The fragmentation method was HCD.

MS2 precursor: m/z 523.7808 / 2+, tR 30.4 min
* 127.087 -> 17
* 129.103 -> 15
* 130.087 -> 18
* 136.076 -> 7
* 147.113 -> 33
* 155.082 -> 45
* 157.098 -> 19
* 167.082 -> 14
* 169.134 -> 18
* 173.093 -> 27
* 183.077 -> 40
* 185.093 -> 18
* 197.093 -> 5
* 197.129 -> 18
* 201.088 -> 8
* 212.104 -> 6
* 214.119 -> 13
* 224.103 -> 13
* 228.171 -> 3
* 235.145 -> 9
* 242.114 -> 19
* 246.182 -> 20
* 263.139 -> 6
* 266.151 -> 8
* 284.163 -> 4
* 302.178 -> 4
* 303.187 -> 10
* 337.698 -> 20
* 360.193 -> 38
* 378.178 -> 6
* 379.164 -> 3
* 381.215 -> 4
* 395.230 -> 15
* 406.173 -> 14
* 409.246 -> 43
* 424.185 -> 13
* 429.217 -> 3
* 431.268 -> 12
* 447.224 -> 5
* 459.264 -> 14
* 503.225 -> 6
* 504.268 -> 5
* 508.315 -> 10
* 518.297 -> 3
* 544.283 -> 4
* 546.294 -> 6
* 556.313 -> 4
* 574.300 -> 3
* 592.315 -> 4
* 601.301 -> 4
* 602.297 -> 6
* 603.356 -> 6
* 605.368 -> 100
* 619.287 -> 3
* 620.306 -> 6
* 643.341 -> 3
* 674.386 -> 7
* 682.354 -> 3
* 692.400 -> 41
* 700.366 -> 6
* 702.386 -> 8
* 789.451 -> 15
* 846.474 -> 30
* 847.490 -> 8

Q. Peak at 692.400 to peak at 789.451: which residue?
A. Observed difference: 97.051. Matching residue: proline (P). Residue mass: 97.053.

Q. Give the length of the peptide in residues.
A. Residues: 10.

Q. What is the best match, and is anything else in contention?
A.
1. EAGPSPVYVK, confident

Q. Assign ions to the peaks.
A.
m/z 127.087: internal-GP-CO
m/z 129.103: y1-H2O+
m/z 130.087: y1-NH3+
m/z 136.076: Y immonium
m/z 147.113: y1+
m/z 155.082: internal-GP
m/z 157.098: internal-PS-CO
m/z 167.082: internal-PS-H2O
m/z 169.134: internal-PV-CO
m/z 173.093: a2+
m/z 183.077: b2-H2O+
m/z 185.093: internal-PS
m/z 197.129: internal-PV
m/z 201.088: b2+
m/z 224.103: internal-GPS-H2O
m/z 228.171: y2-H2O+
m/z 235.145: internal-VY-CO
m/z 242.114: internal-GPS
m/z 246.182: y2+
m/z 263.139: internal-VY
m/z 266.151: internal-SPV-H2O
m/z 284.163: internal-SPV
m/z 303.187: y5++
m/z 337.698: y6-H2O++
m/z 360.193: internal-PVY
m/z 381.215: internal-PSPV
m/z 395.230: y7++
m/z 409.246: y3+
m/z 424.185: b5-H2O+
m/z 447.224: internal-SPVY
m/z 459.264: y9++
m/z 508.315: y4+
m/z 605.368: y5+
m/z 620.306: b7-H2O+
m/z 674.386: y6-H2O+
m/z 692.400: y6+
m/z 789.451: y7+
m/z 846.474: y8+